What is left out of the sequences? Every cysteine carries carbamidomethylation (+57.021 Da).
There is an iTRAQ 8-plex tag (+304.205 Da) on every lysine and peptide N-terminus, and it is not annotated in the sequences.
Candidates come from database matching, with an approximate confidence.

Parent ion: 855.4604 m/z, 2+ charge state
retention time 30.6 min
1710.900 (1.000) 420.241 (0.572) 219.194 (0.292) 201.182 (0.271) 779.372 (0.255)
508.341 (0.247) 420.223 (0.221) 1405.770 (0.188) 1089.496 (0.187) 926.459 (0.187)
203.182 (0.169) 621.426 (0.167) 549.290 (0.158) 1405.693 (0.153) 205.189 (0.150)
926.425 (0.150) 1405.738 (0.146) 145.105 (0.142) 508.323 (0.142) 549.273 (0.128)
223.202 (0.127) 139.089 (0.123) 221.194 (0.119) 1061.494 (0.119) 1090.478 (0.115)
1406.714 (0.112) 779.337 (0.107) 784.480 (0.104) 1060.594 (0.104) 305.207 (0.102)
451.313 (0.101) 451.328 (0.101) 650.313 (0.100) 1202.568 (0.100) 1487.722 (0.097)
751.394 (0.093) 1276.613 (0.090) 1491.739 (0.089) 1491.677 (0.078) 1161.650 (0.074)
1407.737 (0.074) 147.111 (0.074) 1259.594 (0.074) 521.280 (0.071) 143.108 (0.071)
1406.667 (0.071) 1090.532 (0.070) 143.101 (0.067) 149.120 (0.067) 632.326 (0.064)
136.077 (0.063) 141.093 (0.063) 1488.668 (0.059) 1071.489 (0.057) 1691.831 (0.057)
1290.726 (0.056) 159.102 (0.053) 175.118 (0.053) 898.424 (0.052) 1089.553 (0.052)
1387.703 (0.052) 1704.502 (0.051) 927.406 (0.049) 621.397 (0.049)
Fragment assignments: y1 +K 451.313 | y2 +G 508.341 | y3 +L 621.426 | y4 +Y 784.480 | y6 +EF 1060.594 | y7 +T 1161.650 | b1 +D 420.241 | b2 +E 549.290 | b4 +TE 779.372 | b5 +F 926.425 | b6 +Y 1089.496 | b7 +L 1202.568 | b8 +G 1259.594 | b3-H2O 632.326 | b6-H2O 1071.489 | a2 521.280 | Y immonium 136.077
Shortlist:
1) DETEFYLGK [almost certain]
Elemental formula: C64[13C]14H120N16[15N]2O24
Matched intensity: 30%
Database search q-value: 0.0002
Measured neutral mass: 1708.906 Da

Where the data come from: This one is from Felis catus. Recorded for this sample: time: 7 days post-infection. Digestion was done with trypsin. MS used: TripleTOF 5600.